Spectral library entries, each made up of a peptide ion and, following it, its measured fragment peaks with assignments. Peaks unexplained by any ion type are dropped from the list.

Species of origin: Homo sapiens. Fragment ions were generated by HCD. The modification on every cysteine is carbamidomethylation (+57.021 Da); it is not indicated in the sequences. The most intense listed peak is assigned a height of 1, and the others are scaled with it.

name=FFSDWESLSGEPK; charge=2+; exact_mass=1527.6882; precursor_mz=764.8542
m/e INTENSITY assignment
120.081 0.84 imm F
129.102 0.08 y(1)-H2O
159.091 0.02 imm W
226.155 0.07 y(2)-H2O
244.165 0.41 y(2)
267.149 1.00 a(2)
295.145 0.37 b(2)
430.228 0.05 y(4)
497.207 0.06 b(4)
517.261 0.19 y(5)
717.380 0.41 y(7)
846.421 0.34 y(8)
1032.505 0.19 y(9)
1147.529 0.17 y(10)
1234.556 0.59 y(11)
Certainty: 99%

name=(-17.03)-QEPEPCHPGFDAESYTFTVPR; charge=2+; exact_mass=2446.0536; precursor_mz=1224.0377
m/e INTENSITY assignment
110.071 0.13 imm H
175.119 0.05 y(1)
227.102 0.09 int EP
230.095 0.07 int PC-CO
235.119 0.05 int HP
255.145 0.08 y(2)-NH3
258.090 0.12 int PC
272.171 0.31 y(2)
324.154 0.03 int PEP
338.133 0.04 b(3)
371.239 0.07 y(3)
395.149 0.14 int PCH
467.177 0.07 b(4)
472.287 0.07 y(4)
484.186 0.06 int PEPC
619.357 0.06 y(5)
621.242 0.07 int PEPCH
720.402 0.08 y(6)
724.262 0.03 b(6)
793.876 0.06 y(14) 2+
833.322 0.40 a(7)
853.399 0.07 y(15)-H2O 2+
861.317 0.69 b(7)
970.497 0.14 y(8)
982.442 0.03 y(17)-NH3 2+
990.948 0.61 y(17) 2+
1015.388 0.04 b(9)
1099.538 0.05 y(9)
1103.995 0.26 y(19) 2+
1162.457 0.05 b(10)
1170.576 0.32 y(10)
1215.031 0.12 precursor-H2O 2+
1215.530 0.20 precursor-H2O 2+ iso1
1277.485 0.16 b(11)
1285.603 0.10 y(11)
1432.673 0.04 y(12)
1433.674 0.04 y(12) iso1
1477.559 0.05 b(13)
1489.695 0.10 y(13)
1569.718 0.03 y(14)-NH3
1586.747 1.00 y(14)
1723.801 0.05 y(15)
2175.890 0.03 b(19)
Certainty: 99%

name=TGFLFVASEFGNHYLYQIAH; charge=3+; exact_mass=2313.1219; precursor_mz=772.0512
m/e INTENSITY assignment
159.076 0.17 b(2)
205.097 0.07 int GF
209.102 0.10 y(2)-H2O
219.149 0.22 int FV-CO
227.114 0.50 y(2)
233.164 0.25 int FL-CO
247.144 0.17 int FV
261.159 0.25 int FL
292.130 0.06 int YQ
306.145 1.00 b(3)
318.181 0.07 int GFL
340.198 0.18 y(3)
391.232 0.12 a(4)
405.214 0.07 int LYQ
419.227 0.15 b(4)
538.304 0.06 a(5)
548.286 0.11 b(5)-H2O
566.302 0.12 b(5)
789.870 0.19 y(13) 2+
816.873 0.12 y(14)-NH3 2+
825.383 0.33 y(14) 2+
874.917 0.23 y(15) 2+
907.469 0.16 y(7)
939.446 0.41 y(16)-H2O 2+
948.449 0.30 y(16) 2+
1004.995 0.13 y(17) 2+
1044.526 0.07 y(8)
1158.555 0.14 y(9)
1215.588 0.12 y(10)
Certainty: 99%

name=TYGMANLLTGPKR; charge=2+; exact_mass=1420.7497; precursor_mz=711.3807
m/e INTENSITY assignment
136.076 0.36 imm Y
175.119 0.16 y(1)
187.144 0.33 int LT-CO
197.128 0.03 int LT-H2O
215.139 0.11 int LT
237.123 1.00 a(2)
265.118 0.31 b(2)
304.128 0.05 b(3)-H2O
322.139 0.24 b(3)
457.286 0.08 y(4)
558.335 0.13 y(5)
671.419 0.18 y(6)
784.504 0.07 y(7)
898.545 0.17 y(8)
969.581 0.23 y(9)
1100.619 0.04 y(10)
1140.608 0.05 y(11)-NH3
1157.645 0.31 y(11)
Certainty: 99%